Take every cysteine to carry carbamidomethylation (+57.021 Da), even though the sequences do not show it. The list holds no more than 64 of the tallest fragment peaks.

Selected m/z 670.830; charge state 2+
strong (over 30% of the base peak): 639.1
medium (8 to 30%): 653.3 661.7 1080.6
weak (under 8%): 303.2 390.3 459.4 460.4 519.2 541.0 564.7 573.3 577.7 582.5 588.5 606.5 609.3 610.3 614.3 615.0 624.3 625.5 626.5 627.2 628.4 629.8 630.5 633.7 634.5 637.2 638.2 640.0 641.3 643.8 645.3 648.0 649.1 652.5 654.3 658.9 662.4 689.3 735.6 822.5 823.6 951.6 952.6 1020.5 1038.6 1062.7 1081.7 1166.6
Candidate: LM[Oxidation]EESFEGVKR, 99%
Intensity explained: 24%
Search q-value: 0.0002
Species: Staphylococcus aureus
Observed mass: 1339.645 Da
Residues the ladder does not order: L1-M2, G8-V9, K10-R11
What each peak is:
459.4 y4
588.5 y5
735.6 y6
822.5 y7
951.6 y8
1080.6 y9
541.0 y9++
1038.6 b9
661.7 prec-H2O++
460.4 y4 isotope
823.6 y7 isotope
952.6 y8 isotope
1081.7 y9 isotope

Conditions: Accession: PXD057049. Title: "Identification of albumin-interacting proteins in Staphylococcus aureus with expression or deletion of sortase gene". Sample organism: Staphylococcus aureus. Recorded for this sample: genotype: srtA deletion; treatment: albumin bait; extract: albumin pull-down. Proteolytic enzyme: trypsin. Instrument: LTQ Orbitrap Elite; fragmentation: CID. Low-resolution MS/MS; allow 0.5 m/z on fragment masses.